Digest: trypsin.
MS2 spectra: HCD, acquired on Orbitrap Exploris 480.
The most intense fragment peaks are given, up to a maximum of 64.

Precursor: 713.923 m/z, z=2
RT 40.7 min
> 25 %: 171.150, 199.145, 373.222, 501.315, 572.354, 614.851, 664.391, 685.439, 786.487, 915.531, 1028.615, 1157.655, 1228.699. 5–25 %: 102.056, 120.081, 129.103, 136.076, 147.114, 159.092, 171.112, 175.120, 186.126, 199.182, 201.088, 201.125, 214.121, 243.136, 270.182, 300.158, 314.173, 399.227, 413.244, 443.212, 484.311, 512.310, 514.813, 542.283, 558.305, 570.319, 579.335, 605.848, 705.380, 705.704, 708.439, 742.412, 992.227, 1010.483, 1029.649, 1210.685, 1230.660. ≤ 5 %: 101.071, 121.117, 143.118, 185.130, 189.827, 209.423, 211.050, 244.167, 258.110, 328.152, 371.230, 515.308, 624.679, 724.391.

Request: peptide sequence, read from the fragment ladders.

The neutral mass is 1425.831 Da for the 2+ precursor at m/z 713.923.

Starting from water plus a proton (19.018), the y series reads from the C-terminus:
y1 175.120: +156.102 = R
y3 373.222: +198.102 = a mass that would fit P + T
y4 501.315: +128.093 = K
y5 572.354: +71.039 = A
y6 685.439: +113.085 = L/I
y7 786.487: +101.048 = T
y8 915.531: +129.044 = E
y9 1028.615: +113.084 = L/I
y10 1157.655: +129.040 = E
y11 1228.699: +71.044 = A
Final y -> MH+: 198.14 = possibly V + V

b ladder, read from the N-terminal end, beginning with a proton (1.007):
b2 199.145: +198.138 = possibly V + V
b3 270.182: +71.037 = A
b4 399.227: +129.045 = E
b5 512.310: +113.083 = L/I

Result: [198.138]AELETLAK[198.102]R, incomplete where a mass is shown. Each L may be isoleucine.

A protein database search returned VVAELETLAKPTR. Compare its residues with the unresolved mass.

198.138 Da is VV, whose residues add up to 198.137.
198.102 Da is PT, whose residues add up to 198.100.
Peptide mass: 1425.819 Da (calculated).

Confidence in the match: 99%
Fragment assignments: imm. E (102.056) | internal VA-CO (143.118) | internal VA (171.112) | a2 (171.150) | y1 (175.120) | internal LA (185.130) | b2 (199.145) | internal AE (201.088) | internal EL (243.136) | b3 (270.182) | internal VAE (300.158) | internal AEL (314.173) | a4 (371.230) | y3 (373.222) | b4 (399.227) | internal VAEL (413.244) | y4 (501.315) | b5 (512.310) | y9²⁺ (514.813) | y5 (572.354) | y10²⁺ (579.335) | y11-H2O²⁺ (605.848) | y11²⁺ (614.851) | y12²⁺ (664.391) | y6 (685.439) | b7-H2O (724.391) | y7 (786.487) | y8 (915.531) | y9 (1028.615) | y10 (1157.655) | y11-H2O (1210.685) | y11 (1228.699)